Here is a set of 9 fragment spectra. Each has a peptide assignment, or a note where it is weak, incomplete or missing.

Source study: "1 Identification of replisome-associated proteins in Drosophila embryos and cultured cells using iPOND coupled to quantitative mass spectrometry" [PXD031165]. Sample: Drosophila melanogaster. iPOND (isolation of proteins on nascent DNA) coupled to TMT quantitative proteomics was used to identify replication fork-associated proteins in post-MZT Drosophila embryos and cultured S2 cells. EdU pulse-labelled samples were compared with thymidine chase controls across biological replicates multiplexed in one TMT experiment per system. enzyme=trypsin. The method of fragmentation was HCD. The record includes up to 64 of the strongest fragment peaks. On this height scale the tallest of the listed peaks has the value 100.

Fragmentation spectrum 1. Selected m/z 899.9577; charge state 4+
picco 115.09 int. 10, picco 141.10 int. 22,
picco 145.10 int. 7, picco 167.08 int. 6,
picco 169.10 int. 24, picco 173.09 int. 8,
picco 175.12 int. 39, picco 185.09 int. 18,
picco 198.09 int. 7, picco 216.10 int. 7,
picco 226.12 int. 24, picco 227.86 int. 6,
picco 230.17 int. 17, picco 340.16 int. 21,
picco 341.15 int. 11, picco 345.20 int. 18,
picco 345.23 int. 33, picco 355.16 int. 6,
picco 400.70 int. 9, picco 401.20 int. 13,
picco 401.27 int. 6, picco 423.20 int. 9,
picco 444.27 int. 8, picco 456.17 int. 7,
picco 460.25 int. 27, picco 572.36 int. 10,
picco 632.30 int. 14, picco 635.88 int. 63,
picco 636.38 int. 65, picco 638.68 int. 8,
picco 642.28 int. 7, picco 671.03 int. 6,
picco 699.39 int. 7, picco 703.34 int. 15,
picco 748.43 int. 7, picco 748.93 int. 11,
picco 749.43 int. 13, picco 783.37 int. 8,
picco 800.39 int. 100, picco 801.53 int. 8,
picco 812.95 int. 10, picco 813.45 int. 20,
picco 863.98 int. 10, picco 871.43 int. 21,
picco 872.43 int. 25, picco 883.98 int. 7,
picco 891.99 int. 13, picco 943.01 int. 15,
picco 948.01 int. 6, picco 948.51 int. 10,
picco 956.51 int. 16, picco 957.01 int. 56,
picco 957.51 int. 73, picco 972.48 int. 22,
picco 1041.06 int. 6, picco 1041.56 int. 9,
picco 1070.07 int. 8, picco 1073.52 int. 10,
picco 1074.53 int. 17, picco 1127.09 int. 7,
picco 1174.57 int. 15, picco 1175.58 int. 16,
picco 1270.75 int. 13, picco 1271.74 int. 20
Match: DVK(tmt)PK(tmt)EDPQETGEPAGNTATTTAPAGDDAVR
Chance of being right: 99%
Calculated monoisotopic mass: 3595.8008 Da | Error: +0.3 ppm | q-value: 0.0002 | Protein match: Eukaryotic translation initiation factor 4E1 (eIF4E1, P48598) | Position in protein: 44-74 | Protein's organism: Drosophila melanogaster
Identified fragments: 175.12 y1 | 345.23 y3 | 460.25 y4 | 632.30 y6 | 703.34 y7 | 800.39 y8 | 400.70 y8(2+) | 871.43 y9 | 972.48 y10 | 1073.52 y11 | 1174.57 y12 | 572.36 b3 | 1270.75 b7 | 635.88 b7(2+) | 748.43 b9(2+) | 812.95 b10(2+) | 891.99 b12(2+) | 956.51 b13(2+) | 783.37 y8-NH3 | 226.12 internal PAG | 340.16 internal PAGN | 341.15 internal DPQ | 355.16 internal PQE | 456.17 internal PAGDD | 642.28 internal PQETGE | 699.39 internal PK(tmt)ED | 230.17 cleaved tag | 636.38 b7(2+) iso1 | 748.93 b9(2+) iso1 | 749.43 b9(2+) iso2 | 1175.58 y12 iso1

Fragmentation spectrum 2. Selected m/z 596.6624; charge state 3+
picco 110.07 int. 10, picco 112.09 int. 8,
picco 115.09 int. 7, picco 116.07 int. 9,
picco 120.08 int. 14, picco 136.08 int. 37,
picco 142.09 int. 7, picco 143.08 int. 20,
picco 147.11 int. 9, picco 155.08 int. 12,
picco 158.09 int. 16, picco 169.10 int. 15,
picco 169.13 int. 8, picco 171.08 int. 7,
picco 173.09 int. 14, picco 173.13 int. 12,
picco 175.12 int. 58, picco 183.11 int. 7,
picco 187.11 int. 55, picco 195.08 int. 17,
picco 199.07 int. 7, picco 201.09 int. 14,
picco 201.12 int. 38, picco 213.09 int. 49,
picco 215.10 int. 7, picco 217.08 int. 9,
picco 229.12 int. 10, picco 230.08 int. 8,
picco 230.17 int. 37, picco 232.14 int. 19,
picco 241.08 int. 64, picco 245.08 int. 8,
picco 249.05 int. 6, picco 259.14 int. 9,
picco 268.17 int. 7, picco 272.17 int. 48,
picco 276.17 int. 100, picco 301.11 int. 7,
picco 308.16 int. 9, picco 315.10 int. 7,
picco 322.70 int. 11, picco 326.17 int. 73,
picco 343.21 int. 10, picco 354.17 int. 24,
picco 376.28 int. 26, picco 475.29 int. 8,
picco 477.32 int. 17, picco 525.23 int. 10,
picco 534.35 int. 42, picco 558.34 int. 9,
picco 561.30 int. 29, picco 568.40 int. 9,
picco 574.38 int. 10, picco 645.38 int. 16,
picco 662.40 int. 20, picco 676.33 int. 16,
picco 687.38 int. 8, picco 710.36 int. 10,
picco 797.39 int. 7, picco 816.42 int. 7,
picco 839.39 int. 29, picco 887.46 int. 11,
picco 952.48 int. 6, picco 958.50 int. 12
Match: EAINDAQLATVQGTK(tmt)
Chance of being right: 85%
Calculated monoisotopic mass: 1786.9628 Da | Error: +1.4 ppm | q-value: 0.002 | Protein match: Transcription elongation factor S-II (TfIIS, P20232) | Position in protein: 255-269 | Protein's organism: Drosophila melanogaster
Identified fragments: 376.28 y1 | 477.32 y2 | 534.35 y3 | 662.40 y4 | 201.09 b2 | 645.38 y4-NH3 | 322.70 y4-H2O(2+) | 525.23 b5-H2O | 173.09 a2 | 230.17 cleaved tag

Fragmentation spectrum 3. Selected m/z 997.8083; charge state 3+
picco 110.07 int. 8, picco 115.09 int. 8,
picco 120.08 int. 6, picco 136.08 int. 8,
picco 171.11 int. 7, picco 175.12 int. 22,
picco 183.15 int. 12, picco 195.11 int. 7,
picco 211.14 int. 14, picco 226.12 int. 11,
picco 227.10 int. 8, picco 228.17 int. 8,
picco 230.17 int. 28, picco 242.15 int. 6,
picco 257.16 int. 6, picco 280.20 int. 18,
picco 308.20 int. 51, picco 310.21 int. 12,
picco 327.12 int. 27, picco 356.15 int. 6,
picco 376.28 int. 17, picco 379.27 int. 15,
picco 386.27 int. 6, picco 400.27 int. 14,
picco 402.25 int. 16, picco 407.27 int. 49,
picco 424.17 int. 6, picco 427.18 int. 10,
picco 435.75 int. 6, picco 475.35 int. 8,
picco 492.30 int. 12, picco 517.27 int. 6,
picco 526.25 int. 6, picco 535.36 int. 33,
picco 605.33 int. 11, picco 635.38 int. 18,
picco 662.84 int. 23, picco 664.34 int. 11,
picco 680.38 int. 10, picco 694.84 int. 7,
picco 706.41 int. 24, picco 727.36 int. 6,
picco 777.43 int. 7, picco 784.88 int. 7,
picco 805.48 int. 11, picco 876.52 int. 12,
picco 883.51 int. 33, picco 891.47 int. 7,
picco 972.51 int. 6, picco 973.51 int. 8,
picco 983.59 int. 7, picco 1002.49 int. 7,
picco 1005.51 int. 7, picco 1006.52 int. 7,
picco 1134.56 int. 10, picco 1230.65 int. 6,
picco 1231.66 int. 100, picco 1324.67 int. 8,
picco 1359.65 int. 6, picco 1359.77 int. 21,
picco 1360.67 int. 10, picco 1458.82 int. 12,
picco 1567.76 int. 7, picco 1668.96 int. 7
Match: (tmt)-RPAEQSIM(ox)DDENPQENNLFDNIR via the M+1 peak
Chance of being right: 85%
Calculated monoisotopic mass: 2989.4039 Da | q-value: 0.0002 | Protein match: Precocious dissociation of sisters 5, isoform A (pds5, A1Z8S6) | Position in protein: 1175-1197 | Protein's organism: Drosophila melanogaster
Identified fragments: 175.12 y1 | 402.25 y3 | 517.27 y4 | 664.34 y5 | 777.43 y6 | 891.47 y7 | 1005.51 y8 | 1134.56 y9 | 386.27 b1 | 694.84 b10(2+) | 1324.67 b10-CH4SO | 1567.76 b12-CH4SO | 120.08 immonium F | 230.17 cleaved tag | 1006.52 y8 iso1

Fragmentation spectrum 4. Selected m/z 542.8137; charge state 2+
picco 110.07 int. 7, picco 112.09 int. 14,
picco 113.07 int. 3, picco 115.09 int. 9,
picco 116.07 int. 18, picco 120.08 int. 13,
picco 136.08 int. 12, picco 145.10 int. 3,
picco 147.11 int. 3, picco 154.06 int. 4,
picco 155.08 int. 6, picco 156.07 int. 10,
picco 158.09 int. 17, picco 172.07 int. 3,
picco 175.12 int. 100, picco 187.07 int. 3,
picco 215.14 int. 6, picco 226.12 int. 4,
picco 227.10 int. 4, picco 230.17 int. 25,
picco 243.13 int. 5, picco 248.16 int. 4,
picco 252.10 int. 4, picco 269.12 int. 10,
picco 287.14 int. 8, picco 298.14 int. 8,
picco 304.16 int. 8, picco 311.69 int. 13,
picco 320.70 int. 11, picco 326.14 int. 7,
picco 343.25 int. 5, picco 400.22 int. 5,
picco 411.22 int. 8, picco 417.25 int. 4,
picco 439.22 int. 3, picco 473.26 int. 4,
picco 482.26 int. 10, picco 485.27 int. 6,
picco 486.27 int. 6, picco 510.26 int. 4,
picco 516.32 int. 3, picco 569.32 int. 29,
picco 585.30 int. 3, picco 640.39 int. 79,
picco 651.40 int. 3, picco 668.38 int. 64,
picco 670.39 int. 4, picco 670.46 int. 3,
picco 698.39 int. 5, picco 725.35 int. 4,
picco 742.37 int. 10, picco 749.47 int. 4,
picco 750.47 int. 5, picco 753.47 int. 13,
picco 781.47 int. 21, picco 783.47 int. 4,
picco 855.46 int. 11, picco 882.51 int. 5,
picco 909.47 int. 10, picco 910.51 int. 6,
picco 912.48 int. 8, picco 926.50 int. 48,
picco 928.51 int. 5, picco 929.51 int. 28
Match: (tmt)-LD(-h2o)EVIER
Chance of being right: 80%
Next best: (tmt)-LDE(-h2o)VIER (confidence 10%)
The site of the modification is ambiguous.
Identified fragments (first sequence): 175.12 y1 | 304.16 y2 | 417.25 y3 | 516.32 y4 | 742.37 y6 | 343.25 b1 | 569.32 b3 | 668.38 b4 | 781.47 b5 | 910.51 b6 | 158.09 y1-NH3 | 287.14 y2-NH3 | 400.22 y3-NH3 | 725.35 y6-NH3 | 640.39 a4 | 753.47 a5 | 882.51 a6 | 326.14 internal D(-h2o)EV | 439.22 internal D(-h2o)EVI | 112.09 immonium R-NH3 | 230.17 cleaved tag

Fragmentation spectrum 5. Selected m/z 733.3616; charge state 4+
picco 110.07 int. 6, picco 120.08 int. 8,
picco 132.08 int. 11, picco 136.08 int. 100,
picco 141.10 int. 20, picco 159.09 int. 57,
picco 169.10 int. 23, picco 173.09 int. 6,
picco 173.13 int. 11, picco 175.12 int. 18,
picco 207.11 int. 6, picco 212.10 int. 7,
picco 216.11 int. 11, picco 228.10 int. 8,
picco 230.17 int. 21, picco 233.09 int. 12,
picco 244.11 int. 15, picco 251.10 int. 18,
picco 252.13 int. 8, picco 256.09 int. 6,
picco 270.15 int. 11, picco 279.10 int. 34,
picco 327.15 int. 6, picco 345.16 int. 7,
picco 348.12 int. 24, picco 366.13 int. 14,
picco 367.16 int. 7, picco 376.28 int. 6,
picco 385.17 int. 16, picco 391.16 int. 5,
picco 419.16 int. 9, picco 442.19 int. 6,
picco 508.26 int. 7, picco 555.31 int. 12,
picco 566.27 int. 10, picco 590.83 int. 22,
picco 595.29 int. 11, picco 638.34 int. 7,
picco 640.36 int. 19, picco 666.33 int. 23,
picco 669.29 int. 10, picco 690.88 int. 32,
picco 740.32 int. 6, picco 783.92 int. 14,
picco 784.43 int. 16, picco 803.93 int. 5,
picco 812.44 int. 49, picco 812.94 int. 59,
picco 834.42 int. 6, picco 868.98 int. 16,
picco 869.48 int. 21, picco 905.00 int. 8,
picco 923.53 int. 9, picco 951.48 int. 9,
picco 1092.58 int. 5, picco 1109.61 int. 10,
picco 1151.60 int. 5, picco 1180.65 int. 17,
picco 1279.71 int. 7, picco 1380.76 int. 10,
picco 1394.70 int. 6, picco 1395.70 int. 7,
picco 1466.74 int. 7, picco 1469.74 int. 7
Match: YDSAPATDGSGTALGWTVAWK(tmt)NNYR
Chance of being right: 99%
Calculated monoisotopic mass: 2929.4198 Da | Error: -0.8 ppm | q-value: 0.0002 | Protein match: Streptavidin (P22629) | Position in protein: 84-108 | Protein's organism: Streptomyces avidinii
Identified fragments: 175.12 y1 | 566.27 y4 | 923.53 y5 | 1109.61 y6 | 555.31 y6(2+) | 1180.65 y7 | 590.83 y7(2+) | 1279.71 y8 | 640.36 y8(2+) | 1380.76 y9 | 690.88 y9(2+) | 783.92 y10(2+) | 812.44 y11(2+) | 868.98 y12(2+) | 279.10 b2 | 366.13 b3 | 1092.58 y6-NH3 | 803.93 y11-NH3(2+) | 348.12 b3-H2O | 419.16 b4-H2O | 251.10 a2 | 141.10 internal AP-CO | 169.10 internal AP | 173.09 internal AT | 216.11 internal GW-CO | 244.11 internal GW | 252.13 internal PAT-H2O | 270.15 internal PAT | 327.15 internal GWT-H2O | 345.16 internal GWT | 385.17 internal PATD | 442.19 internal PATDG | 136.08 immonium Y | 159.09 immonium W | 230.17 cleaved tag | 784.43 y10(2+) iso1 | 812.94 y11(2+) iso1 | 869.48 y12(2+) iso1

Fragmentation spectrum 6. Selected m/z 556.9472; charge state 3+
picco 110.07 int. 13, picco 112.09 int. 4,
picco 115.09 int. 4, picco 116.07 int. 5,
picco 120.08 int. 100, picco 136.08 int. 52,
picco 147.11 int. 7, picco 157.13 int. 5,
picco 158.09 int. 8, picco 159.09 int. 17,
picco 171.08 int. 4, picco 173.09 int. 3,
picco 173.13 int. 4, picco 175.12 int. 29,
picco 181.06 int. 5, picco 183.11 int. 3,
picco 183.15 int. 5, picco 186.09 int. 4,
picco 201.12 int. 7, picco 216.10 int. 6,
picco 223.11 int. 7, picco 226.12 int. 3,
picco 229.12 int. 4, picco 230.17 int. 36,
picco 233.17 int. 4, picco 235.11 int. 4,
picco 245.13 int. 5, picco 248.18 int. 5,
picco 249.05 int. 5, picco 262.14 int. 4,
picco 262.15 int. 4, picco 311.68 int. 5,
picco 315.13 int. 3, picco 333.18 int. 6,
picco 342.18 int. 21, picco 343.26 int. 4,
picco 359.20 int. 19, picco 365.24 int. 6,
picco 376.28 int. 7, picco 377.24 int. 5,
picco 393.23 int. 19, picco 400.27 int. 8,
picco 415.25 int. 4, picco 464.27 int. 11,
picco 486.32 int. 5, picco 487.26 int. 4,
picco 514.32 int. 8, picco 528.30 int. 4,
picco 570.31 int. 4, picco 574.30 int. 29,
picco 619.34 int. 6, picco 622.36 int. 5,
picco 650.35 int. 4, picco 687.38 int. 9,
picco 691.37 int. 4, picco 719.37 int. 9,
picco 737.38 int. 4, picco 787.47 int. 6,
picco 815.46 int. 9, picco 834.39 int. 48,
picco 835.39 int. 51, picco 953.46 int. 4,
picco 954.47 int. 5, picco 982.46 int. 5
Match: (tmt)-YYYDFLSQPSR via the M+1 peak
Chance of being right: 99%
Calculated monoisotopic mass: 1666.8194 Da | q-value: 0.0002 | Protein match: Glutathione S transferase T1 (GstT1, Q7K0B6) | Position in protein: 7-17 | Protein's organism: Drosophila melanogaster
Identified fragments: 175.12 y1 | 262.15 y2 | 359.20 y3 | 487.26 y4 | 574.30 y5 | 687.38 y6 | 393.23 b1 | 719.37 b3 | 834.39 b4 | 158.09 y1-NH3 | 245.13 y2-NH3 | 342.18 y3-NH3 | 365.24 a1 | 528.30 a2 | 691.37 a3 | 173.13 internal LS-CO | 183.11 internal LS-H2O | 201.12 internal LS | 216.10 internal SQ | 226.12 internal QP | 112.09 immonium R-NH3 | 120.08 immonium F | 136.08 immonium Y | 230.17 cleaved tag | 835.39 b4 iso1

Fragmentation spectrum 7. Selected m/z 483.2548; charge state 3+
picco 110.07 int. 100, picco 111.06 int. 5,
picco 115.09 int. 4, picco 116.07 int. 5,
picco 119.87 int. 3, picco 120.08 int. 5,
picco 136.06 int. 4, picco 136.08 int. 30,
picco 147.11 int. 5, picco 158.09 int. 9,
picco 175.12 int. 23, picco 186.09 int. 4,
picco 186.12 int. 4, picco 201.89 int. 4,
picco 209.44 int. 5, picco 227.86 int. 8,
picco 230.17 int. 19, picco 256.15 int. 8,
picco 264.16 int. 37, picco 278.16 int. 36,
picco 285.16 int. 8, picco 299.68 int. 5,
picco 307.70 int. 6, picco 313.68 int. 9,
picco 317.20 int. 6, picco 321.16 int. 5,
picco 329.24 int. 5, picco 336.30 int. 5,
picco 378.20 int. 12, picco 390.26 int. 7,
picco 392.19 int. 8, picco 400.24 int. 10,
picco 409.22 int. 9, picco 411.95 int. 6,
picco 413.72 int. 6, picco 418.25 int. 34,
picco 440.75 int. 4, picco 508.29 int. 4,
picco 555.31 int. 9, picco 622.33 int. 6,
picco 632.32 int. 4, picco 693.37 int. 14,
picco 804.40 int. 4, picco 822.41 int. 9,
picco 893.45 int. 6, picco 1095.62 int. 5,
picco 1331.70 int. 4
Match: (tmt)-STHAEANVAYR
Chance of being right: 99%
Calculated monoisotopic mass: 1446.7418 Da | Error: +0.5 ppm | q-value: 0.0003 | Protein match: Zinc finger protein swm (swm, Q9VIV2) | Position in protein: 607-617 | Protein's organism: Drosophila melanogaster | Peptide ends: one end was not made by the enzyme
Identified fragments: 175.12 y1 | 409.22 y3 | 508.29 y4 | 622.33 y5 | 693.37 y6 | 822.41 y7 | 893.45 y8 | 317.20 b1 | 418.25 b2 | 555.31 b3 | 278.16 b3(2+) | 313.68 b4(2+) | 378.20 b5(2+) | 413.72 b6(2+) | 158.09 y1-NH3 | 321.16 y2-NH3 | 392.19 y3-NH3 | 804.40 y7-H2O | 400.24 b2-H2O | 390.26 a2 | 186.09 internal AN | 285.16 internal ANV | 110.07 immonium H | 136.08 immonium Y | 230.17 cleaved tag

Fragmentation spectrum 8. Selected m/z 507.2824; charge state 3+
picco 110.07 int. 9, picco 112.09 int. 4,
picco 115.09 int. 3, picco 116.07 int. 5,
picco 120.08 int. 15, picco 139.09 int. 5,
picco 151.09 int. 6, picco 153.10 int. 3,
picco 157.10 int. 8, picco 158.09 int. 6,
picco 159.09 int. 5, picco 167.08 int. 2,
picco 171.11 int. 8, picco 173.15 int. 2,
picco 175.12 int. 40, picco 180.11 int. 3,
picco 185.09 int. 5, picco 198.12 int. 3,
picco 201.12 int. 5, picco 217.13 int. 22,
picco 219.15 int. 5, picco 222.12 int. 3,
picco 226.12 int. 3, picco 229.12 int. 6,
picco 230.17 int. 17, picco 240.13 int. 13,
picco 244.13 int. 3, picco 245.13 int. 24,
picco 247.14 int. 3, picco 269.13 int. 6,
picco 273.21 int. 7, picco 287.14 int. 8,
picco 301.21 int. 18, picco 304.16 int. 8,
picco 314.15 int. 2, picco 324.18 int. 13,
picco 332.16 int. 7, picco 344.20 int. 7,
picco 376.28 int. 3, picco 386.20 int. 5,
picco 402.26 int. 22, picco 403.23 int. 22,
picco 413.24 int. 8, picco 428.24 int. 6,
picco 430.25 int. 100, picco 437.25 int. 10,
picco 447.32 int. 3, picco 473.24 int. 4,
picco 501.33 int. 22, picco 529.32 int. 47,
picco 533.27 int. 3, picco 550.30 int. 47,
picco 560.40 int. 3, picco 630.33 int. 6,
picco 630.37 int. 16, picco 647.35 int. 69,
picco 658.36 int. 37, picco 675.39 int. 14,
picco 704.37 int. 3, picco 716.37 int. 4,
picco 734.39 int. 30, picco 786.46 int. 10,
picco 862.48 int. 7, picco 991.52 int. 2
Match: AEVEK(tmt)SPFVER
Chance of being right: 95%
Calculated monoisotopic mass: 1518.8245 Da | Error: +0.6 ppm | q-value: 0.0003 | Protein match: Heat shock protein 83 (Gp93, Q9VAY2) | Position in protein: 544-554 | Protein's organism: Drosophila melanogaster
Identified fragments: 175.12 y1 | 304.16 y2 | 403.23 y3 | 550.30 y4 | 647.35 y5 | 324.18 y5(2+) | 734.39 y6 | 786.46 b5 | 437.25 b6(2+) | 158.09 y1-NH3 | 287.14 y2-NH3 | 386.20 y3-NH3 | 533.27 y4-NH3 | 630.33 y5-NH3 | 716.37 y6-H2O | 428.24 b6-H2O(2+) | 314.15 internal SPF-H2O | 332.16 internal SPF | 344.20 internal PFV | 473.24 internal PFVE | 112.09 immonium R-NH3 | 120.08 immonium F | 230.17 cleaved tag

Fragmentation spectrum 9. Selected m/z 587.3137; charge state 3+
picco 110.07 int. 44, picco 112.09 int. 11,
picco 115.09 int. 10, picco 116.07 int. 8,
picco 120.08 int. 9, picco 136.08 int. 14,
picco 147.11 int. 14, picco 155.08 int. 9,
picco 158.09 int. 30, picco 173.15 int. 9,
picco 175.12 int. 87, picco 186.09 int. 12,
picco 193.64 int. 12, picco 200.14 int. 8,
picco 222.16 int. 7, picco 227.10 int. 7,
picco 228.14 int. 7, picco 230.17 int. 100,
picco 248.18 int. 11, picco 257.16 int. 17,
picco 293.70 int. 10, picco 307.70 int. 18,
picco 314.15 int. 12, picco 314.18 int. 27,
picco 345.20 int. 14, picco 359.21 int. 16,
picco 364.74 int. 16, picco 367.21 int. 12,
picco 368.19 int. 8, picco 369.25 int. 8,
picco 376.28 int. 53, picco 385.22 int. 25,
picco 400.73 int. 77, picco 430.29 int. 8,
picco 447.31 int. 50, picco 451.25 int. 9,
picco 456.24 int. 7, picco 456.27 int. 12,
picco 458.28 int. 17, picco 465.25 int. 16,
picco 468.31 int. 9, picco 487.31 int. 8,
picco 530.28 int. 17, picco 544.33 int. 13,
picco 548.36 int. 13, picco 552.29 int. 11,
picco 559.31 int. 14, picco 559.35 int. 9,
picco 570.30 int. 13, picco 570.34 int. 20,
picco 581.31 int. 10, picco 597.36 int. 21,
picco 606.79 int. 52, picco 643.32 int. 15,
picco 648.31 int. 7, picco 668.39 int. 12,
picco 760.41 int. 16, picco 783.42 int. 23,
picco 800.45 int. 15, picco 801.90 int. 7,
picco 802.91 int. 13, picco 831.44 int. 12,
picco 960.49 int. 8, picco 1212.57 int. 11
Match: (tmt)-RVEADEAD(-h2o)DTAK(tmt)
Chance of being right: 45%
Next best: (tmt)-RVEADEADD(-h2o)TAK(tmt) (confidence 45%)
The site of the modification is ambiguous.
Protein match: Heat shock protein 83 (Gp93, Q9VAY2) | Position in protein: 697-708 | Protein's organism: Drosophila melanogaster
Identified fragments (first sequence): 376.28 y1 | 447.31 y2 | 548.36 y3 | 760.41 y5 | 831.44 y6 | 960.49 y7 | 193.64 b1(2+) | 307.70 b3(2+) | 800.45 b5 | 400.73 b5(2+) | 465.25 b6(2+) | 1212.57 b9 | 606.79 b9(2+) | 430.29 y2-NH3 | 468.31 b2-NH3 | 597.36 b3-NH3 | 668.39 b4-NH3 | 783.42 b5-NH3 | 456.24 b6-H2O(2+) | 648.31 b10-H2O(2+) | 581.31 precursor-H2O(3+) | 112.09 immonium R-NH3 | 230.17 cleaved tag